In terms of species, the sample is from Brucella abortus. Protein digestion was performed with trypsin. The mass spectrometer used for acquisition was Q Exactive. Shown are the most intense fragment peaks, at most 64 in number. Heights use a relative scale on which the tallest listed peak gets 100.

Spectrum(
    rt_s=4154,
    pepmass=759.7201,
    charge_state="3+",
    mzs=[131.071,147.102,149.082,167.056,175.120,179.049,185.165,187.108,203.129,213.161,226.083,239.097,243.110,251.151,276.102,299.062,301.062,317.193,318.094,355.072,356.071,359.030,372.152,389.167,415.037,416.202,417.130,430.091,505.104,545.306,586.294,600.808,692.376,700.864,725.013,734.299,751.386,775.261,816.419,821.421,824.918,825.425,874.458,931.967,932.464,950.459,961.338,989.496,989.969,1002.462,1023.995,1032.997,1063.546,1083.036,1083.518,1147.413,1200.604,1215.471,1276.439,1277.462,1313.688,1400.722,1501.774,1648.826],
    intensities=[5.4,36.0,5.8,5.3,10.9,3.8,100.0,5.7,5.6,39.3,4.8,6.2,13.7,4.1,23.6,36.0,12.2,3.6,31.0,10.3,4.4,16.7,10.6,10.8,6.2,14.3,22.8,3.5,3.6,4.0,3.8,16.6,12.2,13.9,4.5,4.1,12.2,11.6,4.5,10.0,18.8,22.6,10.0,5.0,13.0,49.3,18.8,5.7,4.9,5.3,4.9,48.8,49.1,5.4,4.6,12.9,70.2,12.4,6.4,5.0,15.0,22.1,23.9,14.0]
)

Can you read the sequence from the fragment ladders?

Given a precursor m/z of 759.7201 and a charge of 3+, the neutral mass equals 2276.138 Da.

Reading from the C-terminal end, the y series starts at water plus a proton (19.018):
y1 175.120: +156.102 = R
y3 317.193: +142.073 = a mass that would fit A + A
y5 545.306: +228.113 = a gap consistent with D + L/I, or E + V, or M + P
y6 692.376: +147.070 = F
y7 821.421: +129.045 = E
y8 950.459: +129.038 = E
y9 1063.546: +113.087 = L/I
y10 1200.604: +137.058 = H
y11 1313.688: +113.084 = L/I
y12 1400.722: +87.034 = S
y13 1501.774: +101.052 = T
y14 1648.826: +147.052 = F
Intact peptide (MH+) less the final y ion: 628.32 = an open gap

Combined: [628.32]FTSLHLEEF[228.113][142.073]R. These steps give only the mass of each gap. I and L are not distinguished.

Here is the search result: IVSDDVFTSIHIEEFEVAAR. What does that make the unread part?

628.32 = IVSDDV (calculated 628.307)
228.113 = EV (calculated 228.111)
142.073 = AA (calculated 142.074)
The peptide's calculated mass is 2276.132 Da.

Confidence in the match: 99%
Annotated peaks:
  175.120 y1
  317.193 y3
  545.306 y5
  692.376 y6
  821.421 y7
  950.459 y8
  1063.546 y9
  1200.604 y10
  600.808 y10++
  1313.688 y11
  1400.722 y12
  700.864 y12++
  1501.774 y13
  751.386 y13++
  1648.826 y14
  824.918 y14++
  874.458 y15++
  931.967 y16++
  989.496 y17++
  1032.997 y18++
  213.161 b2
  816.419 y14-NH3++
  1023.995 y18-H2O++
  185.165 a2
  187.108 int(VS)
  251.151 int(IH)
  318.094 int(SDD)
  825.425 y14++ isotope